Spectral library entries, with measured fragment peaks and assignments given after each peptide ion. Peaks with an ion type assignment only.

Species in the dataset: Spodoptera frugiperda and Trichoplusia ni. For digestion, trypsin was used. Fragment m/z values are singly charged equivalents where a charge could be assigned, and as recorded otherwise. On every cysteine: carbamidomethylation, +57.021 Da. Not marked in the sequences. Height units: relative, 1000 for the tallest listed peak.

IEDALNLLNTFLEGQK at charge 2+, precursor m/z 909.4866
129.103 [57] (y1-H2O); 147.113 [67] (y1); 215.139 [181] (a2); 228.135 [150] (internal LN); 243.134 [284] (b2); 298.103 [56] (internal EDA-H2O); 300.157 [98] (internal DAL); 316.114 [187] (internal EDA); 332.193 [271] (y3); 341.218 [60] (internal LNL)
358.161 [624] (b3); 401.203 [93] (a4); 429.198 [359] (b4); 461.237 [269] (y4); 574.322 [203] (y5); 639.292 [115] (b6-NH3); 656.326 [79] (b6); 721.386 [177] (y6); 822.434 [235] (y7); 919.461 [86] (y8-NH3)
936.476 [712] (y8); 1049.569 [1000] (y9); 1162.646 [497] (y10); 1276.690 [828] (y11)
Chance of being right: 0.99

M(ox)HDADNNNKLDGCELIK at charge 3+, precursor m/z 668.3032
129.103 [284] (y1-H2O); 130.086 [176] (y1-NH3); 147.113 [345] (y1); 221.104 [402] (b2-CH4SO); 260.197 [213] (y2); 285.102 [328] (b2); 336.129 [45] (b3-CH4SO); 347.101 [46] (internal GCE); 382.118 [38] (b3-H2O); 400.129 [135] (b3)
460.186 [47] (internal GCEL); 471.173 [71] (b4); 520.201 [56] (b9-NH3^2+); 586.194 [126] (b5); 619.293 [55] (y16^3+); 700.236 [136] (b6); 719.380 [213] (y6); 750.286 [122] (b7-CH4SO); 814.273 [45] (b7); 834.401 [1000] (y7)
859.901 [213] (y15^2+); 864.326 [60] (b8-CH4SO); 928.312 [52] (b8); 947.488 [532] (y8); 1630.628 [226] (b14)
Chance of being right: 0.99